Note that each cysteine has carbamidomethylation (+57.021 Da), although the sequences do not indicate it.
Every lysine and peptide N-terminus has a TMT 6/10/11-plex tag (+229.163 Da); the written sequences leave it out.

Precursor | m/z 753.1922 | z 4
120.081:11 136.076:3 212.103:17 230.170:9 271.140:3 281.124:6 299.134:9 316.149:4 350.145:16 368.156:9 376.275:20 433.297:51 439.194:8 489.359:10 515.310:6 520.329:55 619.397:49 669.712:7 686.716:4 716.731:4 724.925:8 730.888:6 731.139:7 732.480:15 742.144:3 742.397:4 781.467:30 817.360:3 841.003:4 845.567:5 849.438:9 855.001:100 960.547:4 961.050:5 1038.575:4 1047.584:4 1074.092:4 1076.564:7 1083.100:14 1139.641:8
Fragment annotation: 376.275 = y1, 433.297 = y2, 520.329 = y3, 619.397 = y4, 732.480 = y5, 845.567 = y6, 724.925 = b12 2+, 781.467 = b13 2+, 855.001 = b14 2+, 960.547 = b16 2+, 1047.584 = b18 2+, 1083.100 = b19 2+, 1139.641 = b20 2+, 1038.575 = b18-H2O 2+, 1074.092 = b19-H2O 2+, 212.103 = int. PN, 281.124 = int. PNS-H2O, 299.134 = int. PNS, 120.081 = immonium F, 230.170 = cleaved tag, 961.050 = b16 2+ isotope
Likeliest peptide: ALEIGRPPNVATLFPNSSALIVSGK (very likely, 90%)
PTMs: only the fixed ones
Chemical formula: C131[13C]8H231N33[15N]2O38
Precursor error: -1.0 ppm
Bond coverage: 11 of 24
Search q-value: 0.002
Order not shown by the fragments: A1-T12, P15-N16

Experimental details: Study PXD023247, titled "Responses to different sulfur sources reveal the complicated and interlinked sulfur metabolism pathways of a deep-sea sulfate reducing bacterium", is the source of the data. Species: Oceanidesulfovibrio marinus. Sample details: run type: fraction series; strain: CS1; material: cells. Proteins were digested with trypsin. Instrument: Q Exactive Plus; fragmentation: HCD.